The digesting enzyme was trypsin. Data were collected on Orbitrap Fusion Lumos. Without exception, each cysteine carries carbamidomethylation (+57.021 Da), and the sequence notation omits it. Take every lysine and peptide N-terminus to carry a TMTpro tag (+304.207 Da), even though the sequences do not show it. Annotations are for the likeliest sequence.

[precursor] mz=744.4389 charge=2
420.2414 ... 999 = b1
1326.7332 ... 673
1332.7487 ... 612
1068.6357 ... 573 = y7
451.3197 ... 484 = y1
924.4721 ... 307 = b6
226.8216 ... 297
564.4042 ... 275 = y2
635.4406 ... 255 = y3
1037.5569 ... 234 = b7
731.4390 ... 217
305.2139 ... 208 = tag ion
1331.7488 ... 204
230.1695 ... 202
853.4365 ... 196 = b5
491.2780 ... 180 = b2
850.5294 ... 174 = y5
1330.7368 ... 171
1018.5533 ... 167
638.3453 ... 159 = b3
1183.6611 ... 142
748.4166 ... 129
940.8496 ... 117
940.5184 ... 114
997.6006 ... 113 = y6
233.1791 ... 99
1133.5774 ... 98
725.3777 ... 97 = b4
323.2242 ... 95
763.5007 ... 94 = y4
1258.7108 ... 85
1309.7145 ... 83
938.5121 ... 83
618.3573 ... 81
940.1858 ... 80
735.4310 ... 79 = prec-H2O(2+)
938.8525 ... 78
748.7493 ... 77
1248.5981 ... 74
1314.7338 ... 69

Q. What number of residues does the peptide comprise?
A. The peptide is 8 residues long.

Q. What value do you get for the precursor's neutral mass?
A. The calculation (m/z − 1.00728) × 2 returns 1486.863 Da.

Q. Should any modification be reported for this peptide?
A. Yes: deamidation on N1.

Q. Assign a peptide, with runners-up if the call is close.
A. N[Deamidated]AFSQALK
P(correct): 0.99

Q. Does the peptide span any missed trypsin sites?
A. There are none.